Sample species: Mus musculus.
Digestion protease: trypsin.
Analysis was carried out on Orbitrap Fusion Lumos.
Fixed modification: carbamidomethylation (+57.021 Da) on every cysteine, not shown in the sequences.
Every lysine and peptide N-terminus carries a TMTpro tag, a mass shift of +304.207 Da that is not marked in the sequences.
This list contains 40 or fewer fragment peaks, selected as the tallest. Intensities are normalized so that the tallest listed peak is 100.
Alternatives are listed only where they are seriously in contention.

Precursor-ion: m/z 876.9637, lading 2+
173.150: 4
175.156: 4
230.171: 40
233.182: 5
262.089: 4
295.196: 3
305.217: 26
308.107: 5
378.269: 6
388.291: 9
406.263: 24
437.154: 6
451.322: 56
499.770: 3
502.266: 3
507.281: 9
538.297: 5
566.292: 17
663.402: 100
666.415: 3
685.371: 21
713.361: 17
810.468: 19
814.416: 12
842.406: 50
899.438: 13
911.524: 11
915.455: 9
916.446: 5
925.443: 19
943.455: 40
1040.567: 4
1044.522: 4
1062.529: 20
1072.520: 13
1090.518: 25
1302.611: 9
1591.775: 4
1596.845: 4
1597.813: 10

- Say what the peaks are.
  305.217 is whole tag | 308.107 is int CF | 378.269 is a1 | 406.263 is b1 | 451.322 is y1 | 538.297 is a2 | 566.292 is b2 | 663.402 is y3 | 685.371 is a3 | 713.361 is b3 | 810.468 is y4 | 814.416 is a4 | 842.406 is b4 | 911.524 is y5 | 915.455 is a5 | 925.443 is b5-H2O | 943.455 is b5 | 1040.567 is y6 | 1062.529 is a6 | 1072.520 is b6-H2O | 1090.518 is b6 | 1302.611 is b8

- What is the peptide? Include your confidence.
  TCFETFPDK
Estimated probability: 99%